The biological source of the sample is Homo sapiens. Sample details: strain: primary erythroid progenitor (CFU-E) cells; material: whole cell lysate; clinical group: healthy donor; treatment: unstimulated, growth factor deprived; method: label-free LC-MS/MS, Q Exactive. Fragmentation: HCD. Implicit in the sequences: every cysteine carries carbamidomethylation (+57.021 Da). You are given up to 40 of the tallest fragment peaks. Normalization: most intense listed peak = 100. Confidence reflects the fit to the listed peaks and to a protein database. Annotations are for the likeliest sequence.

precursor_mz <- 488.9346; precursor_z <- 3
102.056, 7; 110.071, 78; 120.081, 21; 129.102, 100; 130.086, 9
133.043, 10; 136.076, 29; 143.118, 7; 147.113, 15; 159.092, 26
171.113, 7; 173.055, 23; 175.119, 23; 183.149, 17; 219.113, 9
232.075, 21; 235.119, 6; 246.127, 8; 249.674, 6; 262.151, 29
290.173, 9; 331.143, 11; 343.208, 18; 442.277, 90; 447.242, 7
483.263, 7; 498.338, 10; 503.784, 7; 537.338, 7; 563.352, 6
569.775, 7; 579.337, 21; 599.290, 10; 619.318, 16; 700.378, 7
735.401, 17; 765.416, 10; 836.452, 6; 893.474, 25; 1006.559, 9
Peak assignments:
mz,ion
442.28,y4+
579.34,y5+ +H
290.17,y5++
765.42,y6+ +W
836.45,y7+ +A
893.47,y8+ +G
447.24,y8++
1006.56,y9+ +I
503.78,y9++
619.32,y11++ +AC
700.38,b7+
483.26,p-NH3+++
143.12,internal-VA-CO
171.11,internal-VA
232.08,internal-AC
235.12,internal-HP
331.14,internal-VAC
110.07,immonium H
133.04,immonium C(cam)
159.09,immonium W
Potential peptides:
1) KVACIGAWHPARV, 0.99
PTMs: only the fixed ones
Elemental formula: C66H105N21O15S
Theoretical neutral mass: 1463.7820 Da
Precursor error: -0.0 ppm
Backbone bonds with an ion: 7 of 12
Stretches of unproven order: K1-V2, A3-C4, P10-V13